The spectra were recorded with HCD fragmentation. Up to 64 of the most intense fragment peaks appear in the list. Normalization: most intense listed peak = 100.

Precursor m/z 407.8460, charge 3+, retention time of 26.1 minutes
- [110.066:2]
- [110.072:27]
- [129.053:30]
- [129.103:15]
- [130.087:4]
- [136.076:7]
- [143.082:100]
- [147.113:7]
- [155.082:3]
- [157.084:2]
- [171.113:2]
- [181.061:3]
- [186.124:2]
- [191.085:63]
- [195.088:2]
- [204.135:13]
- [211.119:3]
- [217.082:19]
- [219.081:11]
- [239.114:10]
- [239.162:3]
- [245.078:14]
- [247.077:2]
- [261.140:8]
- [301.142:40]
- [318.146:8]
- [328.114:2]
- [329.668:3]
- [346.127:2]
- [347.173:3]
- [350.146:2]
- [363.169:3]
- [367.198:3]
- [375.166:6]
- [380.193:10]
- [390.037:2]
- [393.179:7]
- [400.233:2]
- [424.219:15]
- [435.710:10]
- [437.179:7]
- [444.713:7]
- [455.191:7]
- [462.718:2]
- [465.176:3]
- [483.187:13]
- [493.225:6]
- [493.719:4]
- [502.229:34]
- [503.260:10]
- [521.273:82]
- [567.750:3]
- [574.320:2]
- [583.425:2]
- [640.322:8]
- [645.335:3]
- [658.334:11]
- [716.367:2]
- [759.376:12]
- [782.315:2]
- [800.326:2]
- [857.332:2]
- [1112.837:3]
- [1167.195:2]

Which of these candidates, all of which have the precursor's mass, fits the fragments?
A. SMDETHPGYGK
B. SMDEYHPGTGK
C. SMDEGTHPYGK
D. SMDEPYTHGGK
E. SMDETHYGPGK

Option A, SMDETHPGYGK. Count the b and y ions that match: 14 for A, 8 for B, 9 for C, 8 for D and 12 for E.

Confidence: 0.99
Peak labels: 147.113: y1, 204.135: y2, 367.198: y3, 424.219: y4, 521.273: y5, 261.140: y5++, 658.334: y6, 329.668: y6++, 759.376: y7, 380.193: y7++, 444.713: y8++, 502.229: y9++, 567.750: y10++, 219.081: b2, 129.103: y1-H2O, 130.087: y1-NH3, 186.124: y2-H2O, 435.710: y8-H2O++, 493.225: y9-H2O++, 493.719: y9-NH3++, 191.085: a2, 155.082: internal PG, 211.119: internal TH-CO, 217.082: internal DE-CO, 239.114: internal TH, 245.078: internal DE, 247.077: internal MD, 318.146: internal PGY, 328.114: internal DET-H2O, 346.127: internal DET, 375.166: internal PGYG, 483.187: internal DETH, 110.072: H immonium, 136.076: Y immonium